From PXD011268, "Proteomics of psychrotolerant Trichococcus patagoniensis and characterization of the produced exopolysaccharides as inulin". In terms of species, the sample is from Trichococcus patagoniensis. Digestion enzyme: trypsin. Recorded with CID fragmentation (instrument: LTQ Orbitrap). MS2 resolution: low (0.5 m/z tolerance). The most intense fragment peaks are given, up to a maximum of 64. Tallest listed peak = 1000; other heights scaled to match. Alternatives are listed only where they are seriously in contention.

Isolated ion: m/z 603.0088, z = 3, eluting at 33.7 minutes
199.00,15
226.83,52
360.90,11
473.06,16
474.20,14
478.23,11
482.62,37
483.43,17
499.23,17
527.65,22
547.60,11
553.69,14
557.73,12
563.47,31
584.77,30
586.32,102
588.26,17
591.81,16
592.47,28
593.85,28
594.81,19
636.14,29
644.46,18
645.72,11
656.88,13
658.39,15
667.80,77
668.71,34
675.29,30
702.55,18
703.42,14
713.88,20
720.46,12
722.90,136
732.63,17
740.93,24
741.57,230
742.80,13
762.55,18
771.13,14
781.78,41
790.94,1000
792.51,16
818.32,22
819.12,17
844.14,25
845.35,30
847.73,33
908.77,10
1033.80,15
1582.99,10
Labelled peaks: 226.83 [b2], 527.65 [y14 3+], 586.32 [y11 2+], 636.14 [b5], 667.80 [y12 2+], 675.29 [y6], 741.57 [y13 2+], 781.78 [y14-H2O 2+], 790.94 [y14 2+], 847.73 [y15 2+]
Best match: IIVFYPKN[Deamidated]GVSAIQEK (0.95)
Chemical formula: C85H135N19O24
Theoretical neutral mass: 1805.9927 Da
Error: +6.5 ppm
Bonds covered: 6 of 15
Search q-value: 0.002
Organism: Trichococcus patagoniensis
Observed mass: 1806.005 Da
Residues the ladder does not order: P6-V10, S11-K16